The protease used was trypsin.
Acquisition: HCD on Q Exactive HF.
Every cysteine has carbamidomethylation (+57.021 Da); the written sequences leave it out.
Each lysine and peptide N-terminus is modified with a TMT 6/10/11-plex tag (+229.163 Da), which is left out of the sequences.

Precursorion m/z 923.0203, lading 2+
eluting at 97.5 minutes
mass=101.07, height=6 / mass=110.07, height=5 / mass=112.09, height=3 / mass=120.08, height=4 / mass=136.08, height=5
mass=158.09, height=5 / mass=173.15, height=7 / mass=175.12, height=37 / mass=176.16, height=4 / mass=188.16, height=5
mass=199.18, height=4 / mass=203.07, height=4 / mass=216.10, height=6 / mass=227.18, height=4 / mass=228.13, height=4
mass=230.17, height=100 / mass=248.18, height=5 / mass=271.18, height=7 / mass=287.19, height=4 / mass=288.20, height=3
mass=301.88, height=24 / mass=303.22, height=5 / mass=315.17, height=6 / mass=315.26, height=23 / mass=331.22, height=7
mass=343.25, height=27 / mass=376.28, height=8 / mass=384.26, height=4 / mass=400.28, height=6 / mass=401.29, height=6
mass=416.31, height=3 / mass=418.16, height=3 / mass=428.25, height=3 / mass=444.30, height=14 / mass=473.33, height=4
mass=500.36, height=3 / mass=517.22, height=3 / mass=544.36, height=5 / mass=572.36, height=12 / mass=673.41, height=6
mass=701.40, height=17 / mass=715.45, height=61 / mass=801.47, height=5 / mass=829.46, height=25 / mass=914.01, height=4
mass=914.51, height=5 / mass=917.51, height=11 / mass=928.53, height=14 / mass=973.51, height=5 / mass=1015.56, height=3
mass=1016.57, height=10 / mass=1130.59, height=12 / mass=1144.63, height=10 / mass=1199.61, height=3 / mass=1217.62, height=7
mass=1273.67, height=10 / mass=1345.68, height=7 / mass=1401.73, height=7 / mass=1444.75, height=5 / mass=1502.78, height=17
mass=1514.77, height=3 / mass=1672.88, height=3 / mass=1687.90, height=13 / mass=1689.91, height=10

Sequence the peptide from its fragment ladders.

Taking the precursor at m/z 923.0203 with its charge of 2+, we get a neutral mass of 1844.026 Da.

y series read C-terminus first; origin at water plus a proton (19.018):
y1 175.12: +156.10 = R
y2 288.20: +113.08 = L/I
y3 401.29: +113.09 = L/I
y4 500.36: +99.07 = V
y6 715.45: +215.09 = a gap that may be N + T, or Q + S (this step gives no order)
y8 917.51: +202.06 = a gap that may be A + M, or D + S (this step gives no order)
y9 1016.57: +99.06 = V
y10 1144.63: +128.06 = Q
y11 1273.67: +129.04 = E
y12 1401.73: +128.06 = Q
y13 1502.78: +101.05 = T
What remains between the final y ion and the whole peptide (MH+)? 342.25 = L/I with the terminal +229.16

The b ladder begins at 1.007 (a proton) and is read from the N-terminus:
b1 343.25: +342.24 = L/I with the terminal +229.16
b2 444.30: +101.05 = T
b3 572.36: +128.06 = Q
b4 701.40: +129.04 = E
b5 829.46: +128.06 = Q
b6 928.53: +99.07 = V
b7 1015.56: +87.03 = S
b8 1130.59: +115.03 = D
b9 1217.62: +87.03 = S
b10 1345.68: +128.06 = Q
b11 1444.75: +99.07 = V
Subtracting water and the last b ion from MH+: 382.27 = an open gap

LTQEQVSDSQVLIR, calculated mass 1844.021 Da, is the peptide that was matched. Telling L from I takes more than these masses.

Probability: 99%
Fragment assignments: cleaved tag 230.17, y6 715.45, y1 175.12, b1 343.25, b5 829.46, a1 315.26, b4 701.40, y13 1502.78, b6 928.53, b2 444.30, b3 572.36, b8 1130.59, y8 917.51, y10 1144.63, y9 1016.57, y11 1273.67, y2-NH3 271.18, y12 1401.73, b9 1217.62, b10 1345.68, y3 401.29, Imm-Q 101.07, a4 673.41, SQ internal 216.10, QVS internal 315.17, prec-NH3 2+ 914.51, a5 801.47, a3 544.36, y1-NH3 158.09, b11 1444.75, LI internal 227.18, QV internal 228.13, prec-H2O 2+ 914.01, LI-CO internal 199.18, y3-NH3 384.26, SD internal 203.07, y4 500.36, b7 1015.56, SQVL internal 428.25, Imm-R-NH3 112.09, a2 416.31, b9-H2O 1199.61, SDSQ internal 418.16, y2 288.20